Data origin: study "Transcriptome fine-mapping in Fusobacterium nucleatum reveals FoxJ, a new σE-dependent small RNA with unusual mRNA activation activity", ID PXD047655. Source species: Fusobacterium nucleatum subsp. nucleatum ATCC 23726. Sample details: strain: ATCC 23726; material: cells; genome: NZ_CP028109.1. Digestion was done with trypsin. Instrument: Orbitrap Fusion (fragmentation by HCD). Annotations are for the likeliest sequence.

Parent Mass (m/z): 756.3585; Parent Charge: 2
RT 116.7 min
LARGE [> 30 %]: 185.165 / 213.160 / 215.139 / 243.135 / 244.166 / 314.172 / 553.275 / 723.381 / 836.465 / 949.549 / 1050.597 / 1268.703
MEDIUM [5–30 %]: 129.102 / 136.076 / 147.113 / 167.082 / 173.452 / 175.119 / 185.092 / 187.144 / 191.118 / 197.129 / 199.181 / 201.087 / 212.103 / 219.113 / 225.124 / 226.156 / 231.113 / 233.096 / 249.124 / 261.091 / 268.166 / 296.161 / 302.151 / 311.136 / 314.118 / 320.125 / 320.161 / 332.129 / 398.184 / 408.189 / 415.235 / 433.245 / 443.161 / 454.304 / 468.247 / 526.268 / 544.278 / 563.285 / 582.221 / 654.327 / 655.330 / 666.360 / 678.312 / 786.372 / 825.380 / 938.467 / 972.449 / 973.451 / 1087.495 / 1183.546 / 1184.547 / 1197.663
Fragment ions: y1 +K 147.11, y2 +P 244.17, y5 +FGD 563.29, y6 +D 678.31, y7 +F 825.38, y8 +L 938.47, b2 +EM 261.09, b3 +A 332.13, y1-H2O 129.10, y2-H2O 226.16, b3-H2O 314.12, b4-H2O 443.16, a2 233.10
Interpretation: EMAELLFDFGDPK
ID confidence: 0.99
Modifications: none
Matched intensity: 18%
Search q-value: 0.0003
From protein: Ankyrin repeat protein (HMPREF0397_0783, D5RC48)
Organism: Fusobacterium nucleatum
Neutral mass: 1510.702 Da
Stretches of unproven order: E1-M2, E4-L5, F9-D11
Further peaks fit a co-eluting peptide: EIAFTIIGLGAYSR [z=2] - y1 175.12, b2 243.14, b3 314.17, y5 553.28, y6 666.36, y7 723.38, y8 836.47, y9 949.55, y10 1050.60, y11 1197.66, y12 1268.70